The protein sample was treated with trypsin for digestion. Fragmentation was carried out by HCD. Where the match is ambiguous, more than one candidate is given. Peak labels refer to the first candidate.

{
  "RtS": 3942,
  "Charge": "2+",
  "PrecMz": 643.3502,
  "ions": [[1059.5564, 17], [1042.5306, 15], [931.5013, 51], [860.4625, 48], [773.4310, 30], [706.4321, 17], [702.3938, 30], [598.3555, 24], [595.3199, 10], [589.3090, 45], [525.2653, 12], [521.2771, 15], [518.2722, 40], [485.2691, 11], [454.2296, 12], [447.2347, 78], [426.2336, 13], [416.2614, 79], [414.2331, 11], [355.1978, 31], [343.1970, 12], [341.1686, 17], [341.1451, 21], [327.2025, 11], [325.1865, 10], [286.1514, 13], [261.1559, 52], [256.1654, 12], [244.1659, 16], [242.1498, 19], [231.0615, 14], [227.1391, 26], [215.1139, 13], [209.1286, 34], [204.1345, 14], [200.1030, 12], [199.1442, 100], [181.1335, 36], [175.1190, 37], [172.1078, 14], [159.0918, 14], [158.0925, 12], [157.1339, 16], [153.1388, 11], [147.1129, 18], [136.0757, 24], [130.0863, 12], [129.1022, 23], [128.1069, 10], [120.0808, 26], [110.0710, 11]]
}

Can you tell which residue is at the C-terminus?
K (lysine).

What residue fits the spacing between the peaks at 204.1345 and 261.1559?
Between the peaks lies a gap of 57.0214, matching glycine (G), for which the residue mass is 57.0215.

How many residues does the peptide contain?
13 residues in total.

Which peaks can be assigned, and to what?
y1 +K (147.1129), y2 +G (204.1345), y3 +G (261.1559), y4 +W (447.2347), y5 +A (518.2722), y6 +A (589.3090), y7 +L (702.3938), y8 +A (773.4310), y9 +S (860.4625), y10 +A (931.5013), y11 +Q (1059.5564), b2 +[+42.0106]-AL (227.1391), b3 +Q (355.1978), b4 +A (426.2336), y1-H2O (129.1022), y1-NH3 (130.0863), y11-NH3 (1042.5306), y11-H2O 2+ (521.2771), b2-H2O (209.1286), a2 (199.1442), a3 (327.2025), int(QA-CO) (172.1078), int(QA) (200.1030), int(LQ) (242.1498), int(ALA) (256.1654), int(ASAL) (343.1970), imm(W) (159.0918)

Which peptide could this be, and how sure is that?
[+42.0106]-ALQASALAAWGGK
Confidence: 99%

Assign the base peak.
m/z 199.1442 is due to a2, that is, the first 2 residues (AL), charge 1+, minus CO.

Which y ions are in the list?
y1, y2, y3, y4, y5, y6, y7, y8, y9, y10 and y11.

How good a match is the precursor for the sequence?
The m/z should be 643.3486 in theory, so the error is +2.5 ppm.